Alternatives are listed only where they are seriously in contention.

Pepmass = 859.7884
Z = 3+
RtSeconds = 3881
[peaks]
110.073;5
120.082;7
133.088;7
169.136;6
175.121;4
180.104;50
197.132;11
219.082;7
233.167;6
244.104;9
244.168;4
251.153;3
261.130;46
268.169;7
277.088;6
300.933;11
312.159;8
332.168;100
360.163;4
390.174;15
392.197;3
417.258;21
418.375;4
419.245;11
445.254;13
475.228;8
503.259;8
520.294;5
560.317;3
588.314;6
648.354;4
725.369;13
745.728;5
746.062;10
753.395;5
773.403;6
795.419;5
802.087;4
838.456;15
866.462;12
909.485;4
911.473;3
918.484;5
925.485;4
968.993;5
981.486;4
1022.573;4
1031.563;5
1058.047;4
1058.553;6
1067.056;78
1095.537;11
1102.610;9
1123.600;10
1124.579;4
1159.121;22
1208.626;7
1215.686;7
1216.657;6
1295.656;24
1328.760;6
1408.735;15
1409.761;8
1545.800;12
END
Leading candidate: LM(+15.99)ALPVDYLHLSLNDAFQTPFR
Estimated probability: 99%
Runners-up: n/a
Mods: oxidation on M2 | Elemental formula: C119H181N29O33S | Calculated monoisotopic mass: 2576.3097 Da | Explained intensity: 70% | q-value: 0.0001 | Protein match: NADH-dependent flavin oxidoreductase (C122C_0275, A0A9Q3SXV0) | Residues: 251-272 | Protein's organism: Leuconostoc gasicomitatum | Order taken from the database: L1-M2, P5-V6, Y8-L9, P20-F21
Labelled peaks: 332.168 (b3+), 1067.056 (y18++), 261.130 (b2+), 1295.656 (y11+), 1159.121 (y20++), 417.258 (a4+), 838.456 (p-CH4SO+++), 1408.735 (y12+), 725.369 (int. PVDYLH), 445.254 (b4+), 1545.800 (y13+), 866.462 (y7+), 419.245 (y3+), 1095.537 (y9+), 197.132 (b2-CH4SO+), 1123.600 (y19++), 475.228 (int. PVDY), 312.159 (int. PVD), 268.169 (b3-CH4SO+), 219.082 (int. M(+15.99)A), 1208.626 (y10+), 120.082 (imm(F)), 1058.553 (y18-H2O++ 13C), 773.403 (y13++), 588.314 (int. PVDYL), 795.419 (y6+), 520.294 (y4+), 110.073 (imm(H)), 968.993 (y16++), 175.121 (y1+), 1058.047 (y18-H2O++), 981.486 (y8+), 648.354 (y5+), 251.153 (int. LH), 911.473 (y15++)

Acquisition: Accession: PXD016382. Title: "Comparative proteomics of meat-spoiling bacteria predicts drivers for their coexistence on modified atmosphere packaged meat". Experimental condition: material: bacterial cells; medium: meat simulation medium; time: exponential growth phase. The protease here was trypsin. Fragmentation by HCD; spectra measured on Q Exactive HF-X.